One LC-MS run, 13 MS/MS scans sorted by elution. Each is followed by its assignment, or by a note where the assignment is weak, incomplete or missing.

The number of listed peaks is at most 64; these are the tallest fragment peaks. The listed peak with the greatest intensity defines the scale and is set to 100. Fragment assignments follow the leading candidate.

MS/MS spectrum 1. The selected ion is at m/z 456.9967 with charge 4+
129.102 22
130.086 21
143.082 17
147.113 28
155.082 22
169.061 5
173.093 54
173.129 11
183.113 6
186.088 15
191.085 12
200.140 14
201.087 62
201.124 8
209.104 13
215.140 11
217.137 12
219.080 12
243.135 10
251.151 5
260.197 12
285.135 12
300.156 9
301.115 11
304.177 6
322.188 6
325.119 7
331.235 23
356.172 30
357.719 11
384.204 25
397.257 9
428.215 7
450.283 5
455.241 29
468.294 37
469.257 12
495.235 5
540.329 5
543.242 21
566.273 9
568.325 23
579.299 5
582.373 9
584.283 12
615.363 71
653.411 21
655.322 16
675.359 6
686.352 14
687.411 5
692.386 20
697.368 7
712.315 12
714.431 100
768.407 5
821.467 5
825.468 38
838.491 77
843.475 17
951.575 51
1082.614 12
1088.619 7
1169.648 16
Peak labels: 129.10 = y1-H2O | 130.09 = y1-NH3 | 147.11 = y1 | 215.14 = a2 | 243.14 = b2 | 260.20 = y2 | 300.16 = internal ADI | 301.12 = internal NAD | 397.26 = y3 | 428.22 = b4 | 543.24 = b5 | 582.37 = y4 | 653.41 = y5 | 821.47 = y7-NH3 | 838.49 = y7 | 951.58 = y8 | 1082.61 = y9 | 1169.65 = y10
Leading candidate: LENADISMLGQAK[Carbamidomethyl]HIK (70%)

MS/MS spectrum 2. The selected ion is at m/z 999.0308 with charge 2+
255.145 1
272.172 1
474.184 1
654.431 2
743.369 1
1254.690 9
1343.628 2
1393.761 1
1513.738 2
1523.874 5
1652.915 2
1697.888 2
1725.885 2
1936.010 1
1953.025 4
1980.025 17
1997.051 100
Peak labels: 255.15 = y2-NH3 | 272.17 = y2 | 474.18 = b4 | 654.43 = y6 | 743.37 = b6 | 1254.69 = y11 | 1343.63 = b11 | 1393.76 = y12-NH3 | 1513.74 = b13 | 1523.87 = y13 | 1652.92 = y14 | 1697.89 = a15 | 1725.89 = b15 | 1997.05 = prec
Leading candidate: NTEEIRPITC[Carbamidomethyl]EIGVLPR (90%)
Mass error: +2.9 ppm; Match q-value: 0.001; Order not fixed by the main ion series: N1-E3, I5-R6, P7-E11, I12-G13, V14-L15, P16-R17

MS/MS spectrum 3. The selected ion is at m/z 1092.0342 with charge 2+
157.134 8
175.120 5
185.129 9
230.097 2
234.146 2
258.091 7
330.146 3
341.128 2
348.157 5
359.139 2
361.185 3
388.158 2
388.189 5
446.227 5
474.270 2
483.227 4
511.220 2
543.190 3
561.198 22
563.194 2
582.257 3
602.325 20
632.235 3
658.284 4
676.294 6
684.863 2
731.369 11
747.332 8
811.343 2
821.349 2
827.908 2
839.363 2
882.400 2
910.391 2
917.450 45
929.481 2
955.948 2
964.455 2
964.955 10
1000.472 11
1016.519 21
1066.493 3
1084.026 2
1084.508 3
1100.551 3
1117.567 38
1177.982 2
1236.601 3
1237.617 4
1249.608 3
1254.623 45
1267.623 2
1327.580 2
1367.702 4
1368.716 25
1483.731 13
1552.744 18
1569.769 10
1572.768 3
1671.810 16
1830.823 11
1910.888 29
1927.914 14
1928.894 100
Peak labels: 157.13 = a2 | 175.12 = y1 | 185.13 = b2 | 230.10 = internal PC[Carbamidomethyl]-CO | 258.09 = internal PC[Carbamidomethyl] | 341.13 = internal PC[Carbamidomethyl]T-H2O | 359.14 = internal PC[Carbamidomethyl]T | 361.19 = y3 | 474.27 = y4 | 561.20 = internal PC[Carbamidomethyl]TSD | 602.33 = y6 | 731.37 = y7 | 917.45 = y8 | 955.95 = y17-NH3(2+) | 964.46 = y17(2+) | 1016.52 = y9 | 1066.49 = b10 | 1100.55 = y10-NH3 | 1117.57 = y10 | 1236.60 = y11-H2O | 1254.62 = y11 | 1367.70 = y12 | 1552.74 = y14-NH3 | 1569.77 = y14 | 1910.89 = y17-NH3 | 1927.91 = y17
Leading candidate: ALAPC[Carbamidomethyl]TSDIHTVWEGAIGER (99%)
Mass error: +2.8 ppm; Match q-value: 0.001; Order not fixed by the main ion series: A1-L2, P4-T6, S7-D8, G15-A16, G18-E19

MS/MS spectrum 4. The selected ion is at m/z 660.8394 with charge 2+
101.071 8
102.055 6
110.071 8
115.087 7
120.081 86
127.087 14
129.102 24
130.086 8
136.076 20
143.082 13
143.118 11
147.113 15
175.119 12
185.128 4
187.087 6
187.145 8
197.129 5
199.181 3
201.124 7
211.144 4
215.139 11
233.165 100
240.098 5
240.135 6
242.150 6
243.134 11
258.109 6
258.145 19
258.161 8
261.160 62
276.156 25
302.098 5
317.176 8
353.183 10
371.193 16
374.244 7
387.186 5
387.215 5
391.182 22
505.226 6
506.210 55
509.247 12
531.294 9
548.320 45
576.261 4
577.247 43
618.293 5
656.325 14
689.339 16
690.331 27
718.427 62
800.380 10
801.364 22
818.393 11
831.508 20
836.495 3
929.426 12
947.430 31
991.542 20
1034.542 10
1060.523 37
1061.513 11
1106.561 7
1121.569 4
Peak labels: 101.07 = imm(Q) | 102.06 = imm(E) | 120.08 = imm(F) | 129.10 = y1-H2O | 130.09 = y1-NH3 | 147.11 = y1 | 185.13 = internal LA | 215.14 = internal LE-CO | 233.17 = a2 | 240.10 = internal EQ-H2O | 242.15 = internal QL | 243.13 = internal LE | 258.11 = internal EQ | 258.15 = y2-H2O | 261.16 = b2 | 276.16 = y2 | 302.10 = internal AN[Deamidated]D | 353.18 = internal LEQ-H2O | 371.19 = internal LEQ | 374.24 = b3 | 391.18 = y3 | 506.21 = y4 | 577.25 = y5 | 690.33 = y6 | 800.38 = y7-H2O | 801.36 = y7-NH3 | 818.39 = y7 | 929.43 = y8-H2O | 947.43 = y8 | 1060.52 = y9
Leading candidate: LFLEQLAN[Deamidated]DEK (98%)
Mass error: +2.5 ppm; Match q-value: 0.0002; Order not fixed by the main ion series: L1-F2

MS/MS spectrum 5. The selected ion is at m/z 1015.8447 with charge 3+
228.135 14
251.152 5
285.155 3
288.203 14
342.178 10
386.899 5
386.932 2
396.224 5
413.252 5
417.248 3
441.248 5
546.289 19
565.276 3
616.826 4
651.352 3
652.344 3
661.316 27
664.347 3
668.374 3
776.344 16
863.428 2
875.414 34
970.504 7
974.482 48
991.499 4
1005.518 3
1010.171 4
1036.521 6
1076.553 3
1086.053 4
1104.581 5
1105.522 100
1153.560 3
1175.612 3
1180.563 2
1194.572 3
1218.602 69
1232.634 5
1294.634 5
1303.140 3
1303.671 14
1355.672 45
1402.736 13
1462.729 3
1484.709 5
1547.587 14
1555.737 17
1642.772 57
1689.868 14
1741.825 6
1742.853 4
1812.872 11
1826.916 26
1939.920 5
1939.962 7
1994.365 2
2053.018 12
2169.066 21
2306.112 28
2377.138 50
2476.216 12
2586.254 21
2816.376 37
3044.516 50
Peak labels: 228.14 = b2 | 251.15 = internal HL | 285.16 = b3 | 288.20 = y2 | 342.18 = b4 | 413.25 = a5 | 417.25 = y3 | 441.25 = b5 | 546.29 = y4 | 616.83 = b12(2+) | 651.35 = b7-NH3 | 652.34 = b13(2+) | 661.32 = y5 | 668.37 = b7 | 776.34 = y6 | 875.41 = y7 | 970.50 = b19(2+) | 974.48 = y8 | 991.50 = b10 | 1076.55 = b21-H2O(2+) | 1104.58 = b11 | 1105.52 = y9 | 1153.56 = y20(2+) | 1180.56 = y21-NH3(2+) | 1218.60 = y10 | 1232.63 = b12 | 1303.67 = b13 | 1355.67 = y11 | 1402.74 = b14 | 1484.71 = y12 | 1555.74 = y13 | 1642.77 = y14 | 1689.87 = b17 | 1741.83 = y15 | 1812.87 = y16 | 1826.92 = b18 | 2053.02 = b20-H2O | 2169.07 = y19 | 2306.11 = y20 | 2377.14 = y21 | 2476.22 = y22 | 2586.25 = y23-H2O | 3044.52 = prec
Leading candidate: NIGGVQVAHDLQAVSAEHLMVVDDEEIR at M+1 (99%)
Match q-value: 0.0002; Order not fixed by the main ion series: N1-I2, I27-R28

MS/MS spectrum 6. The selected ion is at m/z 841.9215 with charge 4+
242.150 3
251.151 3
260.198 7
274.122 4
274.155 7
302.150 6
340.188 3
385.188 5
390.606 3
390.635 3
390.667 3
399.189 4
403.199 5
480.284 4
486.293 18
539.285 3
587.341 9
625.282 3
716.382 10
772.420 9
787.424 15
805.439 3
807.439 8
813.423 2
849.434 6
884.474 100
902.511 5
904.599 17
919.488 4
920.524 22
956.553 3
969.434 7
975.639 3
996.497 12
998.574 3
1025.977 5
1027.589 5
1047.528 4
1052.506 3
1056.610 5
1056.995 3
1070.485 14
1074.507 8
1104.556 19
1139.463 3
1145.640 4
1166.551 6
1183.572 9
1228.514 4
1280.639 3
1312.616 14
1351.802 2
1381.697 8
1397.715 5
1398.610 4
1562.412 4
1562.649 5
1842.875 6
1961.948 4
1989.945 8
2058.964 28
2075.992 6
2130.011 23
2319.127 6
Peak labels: 242.15 = internal ALG | 251.15 = internal LH | 260.20 = y2 | 340.19 = internal PEI | 399.19 = internal PAET | 486.29 = y4 | 539.29 = b5-H2O | 587.34 = y5 | 625.28 = internal PAETPE | 716.38 = y6 | 787.42 = y7 | 807.44 = b7 | 813.42 = b14(2+) | 884.47 = y8 | 902.51 = b8-H2O | 920.52 = b8 | 1047.53 = y9 | 1074.51 = b19(2+) | 1104.56 = y10 | 1145.64 = b10 | 1280.64 = b23-H2O(2+) | 1397.72 = b12 | 1842.88 = b16 | 1961.95 = a17 | 1989.95 = b17 | 2058.96 = b18-H2O | 2130.01 = b19-H2O
Leading candidate: EVLNTLHIPQN[Deamidated]HEVC[Carbamidomethyl]GFSALGYPAETPEIK (90%)
Mass error: +3.7 ppm; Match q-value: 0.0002; Order not fixed by the main ion series: E1-H7, P9-Q10, N11-H12, E13-V14, C15-G16, S18-A19, P27-E28, I29-K30

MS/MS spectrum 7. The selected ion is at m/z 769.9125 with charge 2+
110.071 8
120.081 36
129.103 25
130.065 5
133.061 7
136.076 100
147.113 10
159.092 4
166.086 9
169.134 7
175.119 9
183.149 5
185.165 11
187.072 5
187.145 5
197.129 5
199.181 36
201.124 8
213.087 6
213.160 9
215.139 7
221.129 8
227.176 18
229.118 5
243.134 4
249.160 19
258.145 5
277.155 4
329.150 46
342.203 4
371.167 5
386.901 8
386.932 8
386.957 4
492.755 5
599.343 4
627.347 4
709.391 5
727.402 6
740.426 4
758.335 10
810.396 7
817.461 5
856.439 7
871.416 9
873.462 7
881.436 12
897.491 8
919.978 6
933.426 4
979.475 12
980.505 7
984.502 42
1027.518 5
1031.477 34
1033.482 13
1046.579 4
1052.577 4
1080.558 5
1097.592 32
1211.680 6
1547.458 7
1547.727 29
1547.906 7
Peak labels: 120.08 = imm(F) | 136.08 = imm(Y) | 166.09 = y1 | 199.18 = a2 | 201.12 = internal LD-CO | 227.18 = b2 | 229.12 = internal LD | 249.16 = internal LY-CO | 258.15 = internal EK | 277.16 = internal LY | 329.15 = y2 | 342.20 = b3 | 492.76 = b8(2+) | 599.34 = b5 | 709.39 = b6-H2O | 727.40 = b6 | 856.44 = b7 | 984.50 = b8 | 1080.56 = b9-NH3 | 1097.59 = b9
Leading candidate: LLDEKQEQLLYF (99%)
Mass error: +5.0 ppm; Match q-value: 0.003; Order not fixed by the main ion series: E4-K5

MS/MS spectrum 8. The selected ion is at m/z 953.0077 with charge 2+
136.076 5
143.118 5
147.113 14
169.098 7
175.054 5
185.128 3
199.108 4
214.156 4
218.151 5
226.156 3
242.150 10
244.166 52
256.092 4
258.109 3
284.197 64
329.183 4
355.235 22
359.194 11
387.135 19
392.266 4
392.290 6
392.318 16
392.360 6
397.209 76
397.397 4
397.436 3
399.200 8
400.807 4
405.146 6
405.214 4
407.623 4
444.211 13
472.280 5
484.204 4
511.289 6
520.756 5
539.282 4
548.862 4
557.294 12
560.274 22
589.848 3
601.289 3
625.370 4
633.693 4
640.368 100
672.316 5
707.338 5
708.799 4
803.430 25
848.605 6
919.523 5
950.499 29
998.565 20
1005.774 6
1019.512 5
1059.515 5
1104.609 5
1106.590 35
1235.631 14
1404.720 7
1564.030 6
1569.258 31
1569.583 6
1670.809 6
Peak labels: 136.08 = imm(Y) | 143.12 = imm(K(ac)) | 147.11 = y1 | 169.10 = internal PA | 185.13 = internal AI | 214.16 = internal K[Acetyl]A-CO | 226.16 = y2-H2O | 242.15 = internal K[Acetyl]A | 244.17 = y2 | 284.20 = b2 | 329.18 = internal K[Acetyl]AS | 355.24 = b3 | 359.19 = y3 | 397.21 = internal PAID | 444.21 = internal K[Acetyl]ASD | 472.28 = y4 | 539.28 = b5-H2O | 557.29 = b5 | 640.37 = y6 | 803.43 = y7 | 950.50 = y8 | 1106.59 = y10 | 1235.63 = y11
Leading candidate: IK[Acetyl]ASDIEGVFYPAIDPK (90%)
Mass error: +4.0 ppm; Order not fixed by the main ion series: I1-K2, S4-D5, G8-V9, P12-A13

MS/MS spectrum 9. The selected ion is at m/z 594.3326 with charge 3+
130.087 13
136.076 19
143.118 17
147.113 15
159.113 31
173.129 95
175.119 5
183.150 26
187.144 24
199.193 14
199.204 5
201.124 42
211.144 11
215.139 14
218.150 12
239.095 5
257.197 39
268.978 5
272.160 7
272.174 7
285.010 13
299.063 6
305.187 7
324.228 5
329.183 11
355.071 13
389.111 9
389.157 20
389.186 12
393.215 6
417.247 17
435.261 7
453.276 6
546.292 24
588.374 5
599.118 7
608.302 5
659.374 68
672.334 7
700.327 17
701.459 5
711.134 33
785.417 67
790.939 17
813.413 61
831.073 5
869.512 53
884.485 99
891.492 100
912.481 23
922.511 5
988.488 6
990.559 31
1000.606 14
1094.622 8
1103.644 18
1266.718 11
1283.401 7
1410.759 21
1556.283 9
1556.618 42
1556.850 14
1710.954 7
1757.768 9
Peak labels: no ion series assigned
Leading candidate: unidentified

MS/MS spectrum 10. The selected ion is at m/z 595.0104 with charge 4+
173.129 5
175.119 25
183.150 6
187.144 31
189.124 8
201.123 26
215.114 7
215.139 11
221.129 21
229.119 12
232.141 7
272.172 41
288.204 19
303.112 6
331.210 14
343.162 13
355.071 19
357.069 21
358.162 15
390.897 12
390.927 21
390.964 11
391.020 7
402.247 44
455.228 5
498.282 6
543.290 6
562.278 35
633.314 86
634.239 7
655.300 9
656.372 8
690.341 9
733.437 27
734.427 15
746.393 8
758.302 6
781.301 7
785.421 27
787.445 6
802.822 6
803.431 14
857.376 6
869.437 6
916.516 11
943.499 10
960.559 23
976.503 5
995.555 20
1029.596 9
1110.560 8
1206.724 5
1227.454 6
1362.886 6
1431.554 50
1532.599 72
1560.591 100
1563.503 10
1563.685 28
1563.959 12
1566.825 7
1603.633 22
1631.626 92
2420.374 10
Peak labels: 175.12 = y1 | 215.11 = y2-NH3 | 221.13 = a2 | 232.14 = y2 | 303.11 = internal AC[Carbamidomethyl]A | 331.21 = y3 | 343.16 = internal VNE | 402.25 = y4 | 562.28 = y5 | 633.31 = y6 | 746.39 = y7 | 1431.55 = b12 | 1532.60 = a13 | 1560.59 = b13 | 1603.63 = a14 | 1631.63 = b14
Leading candidate: TFQDQFDSNPVNEAIAC[Carbamidomethyl]AVGR, carrying a calcium ion in place of two protons (+37.947 Da) at an undetermined site (40%)

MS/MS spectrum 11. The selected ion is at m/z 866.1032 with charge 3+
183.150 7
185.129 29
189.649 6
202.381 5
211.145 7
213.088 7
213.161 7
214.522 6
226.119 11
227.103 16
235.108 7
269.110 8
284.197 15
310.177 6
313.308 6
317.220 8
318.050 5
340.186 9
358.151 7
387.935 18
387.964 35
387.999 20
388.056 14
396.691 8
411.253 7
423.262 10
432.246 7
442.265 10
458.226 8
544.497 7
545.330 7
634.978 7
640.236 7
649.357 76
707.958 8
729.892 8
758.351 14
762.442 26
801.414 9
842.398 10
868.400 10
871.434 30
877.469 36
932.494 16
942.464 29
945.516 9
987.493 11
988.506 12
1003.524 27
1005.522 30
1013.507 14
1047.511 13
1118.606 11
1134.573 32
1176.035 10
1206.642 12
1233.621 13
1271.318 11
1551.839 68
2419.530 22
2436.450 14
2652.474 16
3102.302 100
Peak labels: 226.12 = b2-H2O | 227.10 = b2-NH3 | 284.20 = internal VLA | 310.18 = y2 | 340.19 = internal LPE | 423.26 = y3 | 649.36 = y5 | 758.35 = b6 | 762.44 = y6 | 871.43 = b7 | 877.47 = y7 | 942.46 = b8 | 988.51 = y8-NH3 | 1005.52 = y8 | 1013.51 = b9 | 1118.61 = y9 | 1134.57 = b20-H2O(2+)
Leading candidate: KDDNWVLAATEFSIQDLPELYK at M+1 (99%)
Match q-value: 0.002; Order not fixed by the main ion series: K1-V6, T10-S13, P18-E19, Y21-K22

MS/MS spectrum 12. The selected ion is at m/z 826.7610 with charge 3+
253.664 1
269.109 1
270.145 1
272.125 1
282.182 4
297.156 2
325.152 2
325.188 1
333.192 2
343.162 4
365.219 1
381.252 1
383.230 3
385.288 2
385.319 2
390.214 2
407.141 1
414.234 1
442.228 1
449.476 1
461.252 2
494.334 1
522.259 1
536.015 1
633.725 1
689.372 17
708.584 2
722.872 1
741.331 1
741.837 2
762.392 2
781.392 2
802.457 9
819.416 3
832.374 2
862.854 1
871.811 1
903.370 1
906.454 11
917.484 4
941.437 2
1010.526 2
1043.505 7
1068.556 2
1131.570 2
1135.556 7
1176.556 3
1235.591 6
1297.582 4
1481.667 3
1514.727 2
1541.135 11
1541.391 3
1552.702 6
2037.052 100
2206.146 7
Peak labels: 272.13 = b3 | 325.15 = b4-H2O | 325.19 = internal VPQ | 343.16 = b4 | 414.23 = a5 | 442.23 = b5 | 689.37 = y6 | 802.46 = y7 | 917.48 = y8 | 1010.53 = y18-NH3(2+) | 1068.56 = y19(2+) | 1131.57 = b11 | 1135.56 = y10 | 2037.05 = y18
Leading candidate: EAAAVPQVETIVLSMDLPFAQAR plus a sodium ion in place of a proton (+21.982 Da), site not determined (40%)

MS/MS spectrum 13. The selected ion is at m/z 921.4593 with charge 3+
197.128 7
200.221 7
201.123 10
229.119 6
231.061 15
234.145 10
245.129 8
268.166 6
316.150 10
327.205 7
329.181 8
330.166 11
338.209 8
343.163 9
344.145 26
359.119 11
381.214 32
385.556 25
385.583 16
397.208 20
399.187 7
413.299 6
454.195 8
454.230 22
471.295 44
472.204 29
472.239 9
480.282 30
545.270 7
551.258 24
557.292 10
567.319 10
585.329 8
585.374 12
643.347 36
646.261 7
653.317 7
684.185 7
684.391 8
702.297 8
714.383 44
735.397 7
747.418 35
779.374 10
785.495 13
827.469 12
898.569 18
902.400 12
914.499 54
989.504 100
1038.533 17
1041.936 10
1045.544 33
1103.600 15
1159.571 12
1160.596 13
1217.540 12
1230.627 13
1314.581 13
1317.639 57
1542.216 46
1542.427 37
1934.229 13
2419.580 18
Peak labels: 231.06 = b2 | 234.15 = y2 | 316.15 = a3 | 330.17 = internal IDT | 344.15 = b3 | 381.21 = y3 | 454.20 = b5-H2O | 472.20 = b5 | 480.28 = y4 | 643.35 = y5 | 714.38 = y6 | 827.47 = y7 | 902.40 = b9 | 914.50 = y8 | 1045.54 = y9 | 1159.57 = y10 | 1217.54 = b12 | 1230.63 = y11 | 1317.64 = y12
Leading candidate: DDIAGIDTTVTDLISANMSLAYVFSK at M+2 (99%)
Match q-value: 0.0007; Order not fixed by the main ion series: A4-G5, I6-T9, V10-D12, S25-K26

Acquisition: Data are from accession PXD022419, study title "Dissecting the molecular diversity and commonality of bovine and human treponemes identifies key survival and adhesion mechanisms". Comparative genomics of bovine digital dermatitis treponemes, human treponemes and a bovine gastrointestinal treponeme, supported by shotgun proteomics of the sequenced strains grown in routine culture. Proteomes were used to confirm expression of genes unique to bovine strains, such as the phosphate utilisation cluster and the mannuronic acid sugar pathway. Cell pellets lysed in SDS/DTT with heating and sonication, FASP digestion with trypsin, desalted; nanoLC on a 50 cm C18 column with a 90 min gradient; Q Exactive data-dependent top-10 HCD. Sample conditions: organism: Treponema phagedenis; material: cell pellet. Enzyme used for proteolysis: trypsin. These spectra were measured on Q Exactive.